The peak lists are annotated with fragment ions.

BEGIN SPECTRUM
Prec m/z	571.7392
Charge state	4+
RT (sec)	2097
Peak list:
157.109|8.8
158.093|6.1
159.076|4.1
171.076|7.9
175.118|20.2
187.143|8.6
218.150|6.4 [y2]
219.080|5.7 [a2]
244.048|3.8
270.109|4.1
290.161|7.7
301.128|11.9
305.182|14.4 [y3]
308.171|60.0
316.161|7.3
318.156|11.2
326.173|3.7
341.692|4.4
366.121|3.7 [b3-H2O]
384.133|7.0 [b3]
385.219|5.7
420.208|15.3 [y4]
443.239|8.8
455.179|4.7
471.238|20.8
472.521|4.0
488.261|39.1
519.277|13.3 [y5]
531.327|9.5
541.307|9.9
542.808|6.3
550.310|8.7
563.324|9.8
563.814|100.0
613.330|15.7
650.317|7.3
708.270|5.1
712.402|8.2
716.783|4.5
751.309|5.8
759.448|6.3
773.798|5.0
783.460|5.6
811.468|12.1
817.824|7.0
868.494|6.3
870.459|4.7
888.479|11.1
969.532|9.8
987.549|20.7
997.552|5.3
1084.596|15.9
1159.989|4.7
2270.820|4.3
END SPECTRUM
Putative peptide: DMHAC(cam)HEHRPEM(ox)AM(ox)VDSAK, toss-up, 45%; alternatively DM(ox)HAC(cam)HEHRPEM(ox)AMVDSAK, toss-up, 40%

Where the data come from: The sample was prepared from Cupriavidus metallidurans CH34. Sample details: medium: Tris-buffered mineral salt medium with sodium gluconate. Protein cleavage by trypsin. Acquired on Orbitrap Exploris 480 with HCD.